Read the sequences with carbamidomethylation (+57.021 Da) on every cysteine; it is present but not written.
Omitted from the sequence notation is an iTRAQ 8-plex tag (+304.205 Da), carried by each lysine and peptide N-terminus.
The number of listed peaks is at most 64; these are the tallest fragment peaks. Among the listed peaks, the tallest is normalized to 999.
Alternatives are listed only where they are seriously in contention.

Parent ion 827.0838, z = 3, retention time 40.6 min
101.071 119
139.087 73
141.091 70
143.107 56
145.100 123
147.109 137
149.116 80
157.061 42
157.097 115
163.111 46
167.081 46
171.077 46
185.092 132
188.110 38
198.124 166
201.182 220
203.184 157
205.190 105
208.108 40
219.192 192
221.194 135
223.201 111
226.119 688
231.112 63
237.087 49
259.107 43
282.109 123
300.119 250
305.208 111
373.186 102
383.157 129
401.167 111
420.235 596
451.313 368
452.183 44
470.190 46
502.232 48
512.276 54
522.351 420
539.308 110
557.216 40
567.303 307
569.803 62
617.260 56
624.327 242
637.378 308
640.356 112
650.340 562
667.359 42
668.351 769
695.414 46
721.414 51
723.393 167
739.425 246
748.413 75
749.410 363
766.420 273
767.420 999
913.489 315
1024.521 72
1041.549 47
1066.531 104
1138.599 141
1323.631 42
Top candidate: DFTVPSDTSSPQFEDAK - 99%
Mods: only the fixed ones
Molecular formula: C95[13C]14H167N25[15N]2O38
Matched intensity: 74%
Bond coverage: 12 of 16
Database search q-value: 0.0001
Precursor neutral mass: 2478.230 Da
Marked peaks:
101.071 119 Q immonium
139.087 73 unassigned
141.091 70 unassigned
143.107 56 unassigned
145.100 123 unassigned
147.109 137 unassigned
149.116 80 unassigned
157.061 42 unassigned
157.097 115 internal PS-CO
163.111 46 unassigned
167.081 46 internal PS-H2O
171.077 46 unassigned
185.092 132 internal PS
188.110 38 unassigned
198.124 166 internal PQ-CO
201.182 220 unassigned
203.184 157 unassigned
205.190 105 unassigned
208.108 40 unassigned
219.192 192 unassigned
221.194 135 unassigned
223.201 111 unassigned
226.119 688 internal PQ
231.112 63 unassigned
237.087 49 unassigned
259.107 43 unassigned
282.109 123 internal PSD-H2O
300.119 250 internal PSD
305.208 111 unassigned
373.186 102 internal PQF
383.157 129 unassigned
401.167 111 internal PSDT
420.235 596 b1
451.313 368 y1
452.183 44 unassigned
470.190 46 unassigned
502.232 48 unassigned
512.276 54 y6-H2O++
522.351 420 y2
539.308 110 a2
557.216 40 unassigned
567.303 307 b2
569.803 62 y7++
617.260 56 unassigned
624.327 242 unassigned
637.378 308 y3
640.356 112 a3
650.340 562 b3-H2O
667.359 42 unassigned
668.351 769 b3
695.414 46 unassigned
721.414 51 unassigned
723.393 167 unassigned
739.425 246 a4
748.413 75 y4-H2O
749.410 363 b4-H2O
766.420 273 y4
767.420 999 b4
913.489 315 y5
1024.521 72 y6-NH3
1041.549 47 y6
1066.531 104 b7
1138.599 141 y7
1323.631 42 b10-H2O

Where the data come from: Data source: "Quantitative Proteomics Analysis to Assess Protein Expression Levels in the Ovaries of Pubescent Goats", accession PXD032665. Biological source: Capra hircus. The enzyme used for digestion was trypsin. Data were collected on Q Exactive HF.